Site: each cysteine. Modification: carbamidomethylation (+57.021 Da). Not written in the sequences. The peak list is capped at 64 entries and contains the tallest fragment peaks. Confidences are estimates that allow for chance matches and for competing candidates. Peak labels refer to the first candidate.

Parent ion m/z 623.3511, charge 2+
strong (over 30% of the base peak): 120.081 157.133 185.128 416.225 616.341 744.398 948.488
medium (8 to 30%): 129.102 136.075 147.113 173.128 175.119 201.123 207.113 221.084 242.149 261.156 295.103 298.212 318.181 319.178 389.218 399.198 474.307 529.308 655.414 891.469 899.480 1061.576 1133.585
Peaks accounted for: 175.119 is y1; 416.225 is y4; 529.308 is y5; 616.341 is y6; 744.398 is y7; 891.469 is y8; 948.488 is y9; 1061.576 is y10; 185.128 is b2; 298.212 is b3; 399.198 is y4-NH3; 157.133 is a2; 173.128 is int(SI-CO); 201.123 is int(SI); 242.149 is int(ALG); 318.181 is int(LGF); 389.218 is int(ALGF); 120.081 is F immonium
Potential peptides:
  LALGFQSIPGSR: almost certain
Elemental formula: C56H92N16O16
Monoisotopic mass: 1244.6877 Da
Precursor error: -0.1 ppm
Matched intensity: 79%
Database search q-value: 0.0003

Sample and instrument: Sample details: material: biological traces on historical clothing; extract: SDS-PAGE single band, trypsin digest. The protease here was trypsin. The instrument used was Orbitrap Astral.